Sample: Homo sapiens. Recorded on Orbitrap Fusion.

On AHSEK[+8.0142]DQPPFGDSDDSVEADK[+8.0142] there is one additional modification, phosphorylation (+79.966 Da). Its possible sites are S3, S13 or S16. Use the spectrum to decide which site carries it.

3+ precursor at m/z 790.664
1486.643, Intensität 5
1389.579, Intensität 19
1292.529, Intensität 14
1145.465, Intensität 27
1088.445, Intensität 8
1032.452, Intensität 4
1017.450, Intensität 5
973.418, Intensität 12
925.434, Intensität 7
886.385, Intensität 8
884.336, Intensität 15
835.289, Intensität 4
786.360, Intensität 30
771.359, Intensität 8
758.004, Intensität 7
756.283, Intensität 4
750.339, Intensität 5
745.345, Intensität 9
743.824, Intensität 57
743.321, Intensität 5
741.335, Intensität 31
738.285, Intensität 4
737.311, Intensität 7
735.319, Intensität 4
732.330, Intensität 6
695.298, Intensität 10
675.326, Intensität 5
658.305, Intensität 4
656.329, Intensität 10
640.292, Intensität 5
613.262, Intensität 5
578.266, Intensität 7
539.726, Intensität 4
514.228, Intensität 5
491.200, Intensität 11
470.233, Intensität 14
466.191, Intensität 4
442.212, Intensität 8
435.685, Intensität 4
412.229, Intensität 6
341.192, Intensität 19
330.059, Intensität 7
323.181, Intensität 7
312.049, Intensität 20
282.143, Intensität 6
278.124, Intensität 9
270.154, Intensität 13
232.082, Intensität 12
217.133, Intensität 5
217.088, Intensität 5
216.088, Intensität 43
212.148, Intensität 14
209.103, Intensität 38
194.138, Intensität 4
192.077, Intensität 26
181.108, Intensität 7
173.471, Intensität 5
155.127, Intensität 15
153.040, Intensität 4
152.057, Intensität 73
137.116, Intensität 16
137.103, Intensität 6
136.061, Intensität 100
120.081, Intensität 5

The site of modification is S3; the peptide is AHS[+79.9663]EK[+8.0142]DQPPFGDSDDSVEADK[+8.0142]. Supporting ion data: y14++ at 743.824, y11 at 1145.465 and y13 at 1389.579. Fit: S3, not S13. The modification must be on S3, not on S16, to fit y14++ at 743.824, y11 at 1145.465 and y13 at 1389.579.

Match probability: 0.99
Fragment matches: y14++ 743.824, b2 209.103, b7-H3PO4 786.360, y11 1145.465, y13 1389.579, y3 341.192, y1-H2O 137.116, b7 884.336, y1 155.127, y4 470.233, y12 1292.529, y2 270.154, y9 973.418, b8++ 491.200, y6 656.329, y13++ 695.298, b3-H3PO4 278.124, y7 771.359, y10 1088.445, b8-H3PO4++ 442.212, y8 886.385, a2 181.108, p-H3PO4+++ 758.004, y3-H2O 323.181, int. PPFGD 514.228, imm(F) 120.081, b10++ 613.262, y14 1486.643, b6-H3PO4 658.305, y19-H3PO4++ 1032.452, b9++ 539.726, b6 756.283